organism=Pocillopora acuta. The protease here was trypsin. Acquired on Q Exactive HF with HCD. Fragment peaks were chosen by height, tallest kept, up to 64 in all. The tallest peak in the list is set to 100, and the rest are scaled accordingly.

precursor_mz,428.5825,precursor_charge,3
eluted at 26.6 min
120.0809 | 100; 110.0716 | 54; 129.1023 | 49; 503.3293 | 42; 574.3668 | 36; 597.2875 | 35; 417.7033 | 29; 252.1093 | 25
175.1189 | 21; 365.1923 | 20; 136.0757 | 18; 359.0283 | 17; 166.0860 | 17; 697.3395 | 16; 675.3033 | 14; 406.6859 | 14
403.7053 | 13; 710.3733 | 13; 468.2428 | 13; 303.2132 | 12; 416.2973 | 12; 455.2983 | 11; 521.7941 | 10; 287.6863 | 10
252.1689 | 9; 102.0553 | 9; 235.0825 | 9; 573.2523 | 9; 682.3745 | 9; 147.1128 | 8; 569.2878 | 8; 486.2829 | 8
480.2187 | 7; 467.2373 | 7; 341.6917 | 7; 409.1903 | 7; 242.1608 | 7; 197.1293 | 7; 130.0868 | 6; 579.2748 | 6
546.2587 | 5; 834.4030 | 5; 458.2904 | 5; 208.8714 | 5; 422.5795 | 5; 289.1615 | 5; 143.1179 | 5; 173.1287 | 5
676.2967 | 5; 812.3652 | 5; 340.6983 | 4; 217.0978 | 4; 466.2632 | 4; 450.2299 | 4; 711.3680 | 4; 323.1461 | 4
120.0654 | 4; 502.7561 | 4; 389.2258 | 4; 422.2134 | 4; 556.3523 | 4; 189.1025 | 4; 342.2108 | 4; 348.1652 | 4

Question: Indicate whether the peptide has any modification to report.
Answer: Yes. The peptide carries the following: cyclisation to pyroglutamate on the N-terminus.

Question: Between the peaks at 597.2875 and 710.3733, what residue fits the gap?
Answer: Gap 113.0858: leucine or isoleucine (L/I), residue mass 113.0841.

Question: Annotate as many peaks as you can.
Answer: {"175.1189": "y1 +R", "303.2132": "y2 +K", "416.2973": "y3 +L", "503.3293": "y4 +S", "252.1689": "y4++", "574.3668": "y5 +A", "287.6863": "y5++", "466.2632": "y8++ +DEI", "468.2428": "b4", "597.2875": "b5 +E", "710.3733": "b6 +I", "556.3523": "y5-H2O", "521.7941": "y9-NH3++", "450.2299": "b4-H2O", "579.2748": "b5-H2O", "197.1293": "a2", "569.2878": "a5", "682.3745": "a6", "422.5795": "p-H2O+++", "102.0553": "E immonium"}

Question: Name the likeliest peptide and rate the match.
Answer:
1. [-17.0265]-QLKDEIASLKR | very high, 99%

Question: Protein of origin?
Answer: Uncharacterized protein (pdam_00001018, A0A3M6T619, Pocillopora damicornis), residues 1863 to 1873.

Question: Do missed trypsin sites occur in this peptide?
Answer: Count: 2. Location: after K3 and K10.

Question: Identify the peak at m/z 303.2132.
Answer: m/z 303.2132 = y2; the last 2 residues (KR), charge 1+.

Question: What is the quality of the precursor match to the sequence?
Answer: The theoretical value, m/z 428.5821, yields a relative error of +0.9 ppm.